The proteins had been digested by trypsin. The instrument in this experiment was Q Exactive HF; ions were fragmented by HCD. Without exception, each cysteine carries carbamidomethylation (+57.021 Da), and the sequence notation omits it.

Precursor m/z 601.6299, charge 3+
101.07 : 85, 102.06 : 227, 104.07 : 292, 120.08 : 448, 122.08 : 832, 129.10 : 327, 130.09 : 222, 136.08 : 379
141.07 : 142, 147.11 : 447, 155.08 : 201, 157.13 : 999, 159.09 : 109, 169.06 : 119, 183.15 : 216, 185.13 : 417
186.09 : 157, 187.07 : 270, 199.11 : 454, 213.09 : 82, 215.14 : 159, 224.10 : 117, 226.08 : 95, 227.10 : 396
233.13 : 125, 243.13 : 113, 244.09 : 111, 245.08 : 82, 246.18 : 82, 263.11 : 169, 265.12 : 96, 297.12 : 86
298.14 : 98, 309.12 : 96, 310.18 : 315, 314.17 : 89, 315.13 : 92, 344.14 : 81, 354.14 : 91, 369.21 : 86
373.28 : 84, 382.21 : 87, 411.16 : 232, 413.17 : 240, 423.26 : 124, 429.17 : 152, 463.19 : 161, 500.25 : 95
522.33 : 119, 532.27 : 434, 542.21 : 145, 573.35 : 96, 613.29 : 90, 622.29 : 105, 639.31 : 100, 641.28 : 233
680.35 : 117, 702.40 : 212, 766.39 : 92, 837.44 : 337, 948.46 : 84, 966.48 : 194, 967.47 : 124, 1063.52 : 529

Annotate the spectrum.
147.11 is y1+; 310.18 is y2+; 423.26 is y3+; 522.33 is y4+; 766.39 is y6+; 837.44 is y7+; 966.48 is y8+; 1063.52 is y9+; 532.27 is y9++; 187.07 is b2+; 429.17 is b5+; 639.31 is b7+; 129.10 is y1-H2O+; 130.09 is y1-NH3+; 169.06 is b2-H2O+; 354.14 is b4-H2O+; 411.16 is b5-H2O+; 622.29 is b7-NH3+; 102.06 is a1+; 298.14 is int. PEA; 344.14 is int. DEV; 369.21 is int. GPIT; 382.21 is int. NGPI; 413.17 is int. PEAD; 542.21 is int. PEADE; 641.28 is int. PEADEV; 136.08 is Imm-Y

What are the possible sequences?
EGANGPITPEADEVLYK (near certain, 99%)

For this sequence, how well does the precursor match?
From the calculated m/z, 601.6317, an error of -3.1 ppm follows.

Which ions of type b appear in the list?
b2, b5 and b7.

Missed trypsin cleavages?
No, none.

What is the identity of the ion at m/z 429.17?
The peak at m/z 429.17 comes from b5+, that is, the first 5 residues (EGANG), charge 1+.